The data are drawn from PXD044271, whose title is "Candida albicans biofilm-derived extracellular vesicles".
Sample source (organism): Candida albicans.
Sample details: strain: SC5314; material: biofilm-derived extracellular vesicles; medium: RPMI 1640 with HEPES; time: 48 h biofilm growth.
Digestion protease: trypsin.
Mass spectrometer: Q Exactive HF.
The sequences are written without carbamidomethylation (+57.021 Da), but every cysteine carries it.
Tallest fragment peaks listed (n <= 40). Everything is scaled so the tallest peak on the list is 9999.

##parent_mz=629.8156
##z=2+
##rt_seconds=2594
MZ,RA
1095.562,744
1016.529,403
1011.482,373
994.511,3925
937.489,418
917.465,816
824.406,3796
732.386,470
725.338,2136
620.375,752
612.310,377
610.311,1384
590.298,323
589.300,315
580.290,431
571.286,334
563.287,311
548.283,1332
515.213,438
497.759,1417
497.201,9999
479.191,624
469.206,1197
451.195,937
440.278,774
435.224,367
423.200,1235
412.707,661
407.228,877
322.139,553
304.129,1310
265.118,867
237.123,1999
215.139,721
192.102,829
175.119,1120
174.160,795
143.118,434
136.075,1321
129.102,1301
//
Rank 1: YTGIVDCFKR (prob. 99%)
Modifications: only the fixed ones; Formula: C56H87N15O16S; Theoretical neutral mass: 1257.6176 Da; Explained intensity: 50%; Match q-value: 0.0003; Source protein: ADP/ATP translocase (PET9, Q5A516); Protein positions: 50-59; Species: Candida albicans
Assigned peaks:
| m/z | ion |
|---|---|
| 994.511 | y8+ |
| 824.406 | y6+ |
| 725.338 | y5+ |
| 237.123 | a2+ |
| 497.759 | y8++ |
| 610.311 | y4+ |
| 548.283 | y9++ |
| 136.075 | Y immonium |
| 304.129 | b3-H2O+ |
| 175.119 | y1+ |
| 407.228 | a4+ |
| 265.118 | b2+ |
| 1095.562 | y9+ |
| 412.707 | y6++ |
| 322.139 | b3+ |
| 937.489 | y7+ |
| 435.224 | b4+ |